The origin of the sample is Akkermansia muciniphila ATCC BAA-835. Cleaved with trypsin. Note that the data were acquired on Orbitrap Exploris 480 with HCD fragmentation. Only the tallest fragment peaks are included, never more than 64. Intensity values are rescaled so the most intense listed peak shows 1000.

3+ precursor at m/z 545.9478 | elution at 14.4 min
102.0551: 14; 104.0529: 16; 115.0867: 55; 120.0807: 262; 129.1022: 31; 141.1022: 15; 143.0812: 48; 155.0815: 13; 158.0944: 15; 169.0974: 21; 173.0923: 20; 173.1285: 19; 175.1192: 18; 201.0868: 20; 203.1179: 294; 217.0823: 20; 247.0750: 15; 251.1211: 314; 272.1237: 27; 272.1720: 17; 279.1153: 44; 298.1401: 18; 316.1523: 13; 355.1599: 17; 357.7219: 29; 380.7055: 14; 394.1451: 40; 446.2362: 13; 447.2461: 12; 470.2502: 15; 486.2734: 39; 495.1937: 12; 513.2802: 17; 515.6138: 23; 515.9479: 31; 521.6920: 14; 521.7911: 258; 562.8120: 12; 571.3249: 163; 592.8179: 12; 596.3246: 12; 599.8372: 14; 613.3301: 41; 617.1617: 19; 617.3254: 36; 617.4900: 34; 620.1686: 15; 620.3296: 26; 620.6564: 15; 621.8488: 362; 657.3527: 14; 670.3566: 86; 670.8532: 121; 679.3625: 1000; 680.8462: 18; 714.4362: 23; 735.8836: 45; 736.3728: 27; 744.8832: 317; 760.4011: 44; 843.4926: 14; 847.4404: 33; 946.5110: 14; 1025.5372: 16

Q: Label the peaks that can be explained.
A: [(175.1192, "y1 +R"), (272.1720, "y2 +P"), (714.4362, "y6"), (357.7219, "y6^2"), (486.2734, "y8^2 +QE"), (521.7911, "y9^2 +A"), (571.3249, "y10^2 +V"), (621.8488, "y11^2 +T"), (679.3625, "y12^2 +D"), (744.8832, "y13^2 +M"), (279.1153, "b2 +FM"), (394.1451, "b3 +D"), (495.1937, "b4 +T"), (158.0944, "y1-17"), (513.2802, "y9-17^2"), (562.8120, "y10-17^2"), (613.3301, "y11-17^2"), (670.3566, "y12-18^2"), (670.8532, "y12-17^2"), (735.8836, "y13-18^2"), (736.3728, "y13-17^2"), (251.1211, "a2"), (217.0823, "internal-DT"), (247.0750, "internal-MD"), (298.1401, "internal-DTV-18"), (316.1523, "internal-DTV"), (102.0551, "immonium E"), (104.0529, "immonium M"), (120.0807, "immonium F")]

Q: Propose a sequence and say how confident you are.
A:
1. FMDTVAQETGKRPR (prob. 99%)

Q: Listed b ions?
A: b2, b3 and b4.